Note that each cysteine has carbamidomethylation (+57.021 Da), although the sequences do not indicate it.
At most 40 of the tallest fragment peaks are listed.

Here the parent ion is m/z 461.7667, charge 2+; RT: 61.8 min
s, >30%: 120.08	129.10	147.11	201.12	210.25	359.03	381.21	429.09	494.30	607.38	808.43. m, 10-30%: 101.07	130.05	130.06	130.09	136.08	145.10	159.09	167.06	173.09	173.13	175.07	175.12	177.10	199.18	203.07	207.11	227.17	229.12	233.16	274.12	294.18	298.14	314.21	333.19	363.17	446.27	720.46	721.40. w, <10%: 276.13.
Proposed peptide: DSLLLSFK
Estimated confidence: confident
Close rivals: n/a
Mods: none
Formula: C43H71N9O13
Precursor error: +1.9 ppm
Explained intensity: 42%
Measured neutral mass: 921.519 Da
Residues the ladder does not order: D1-S2
Interpreted peaks: 147.11 = y1, 294.18 = y2, 381.21 = y3, 494.30 = y4, 607.38 = y5, 720.46 = y6, 203.07 = b2, 129.10 = y1-H2O, 130.09 = y1-NH3, 298.14 = b3-H2O, 175.07 = a2, 314.21 = int SLL, 120.08 = immonium F

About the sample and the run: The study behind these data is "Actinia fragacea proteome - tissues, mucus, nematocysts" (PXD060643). Material from Actinia fragacea was analysed. Conditions of this sample: material: nematocysts; extract: SDT buffer protein extract, trypsin digest. Protease used: trypsin. Mass spectrometer used: Q Exactive HF.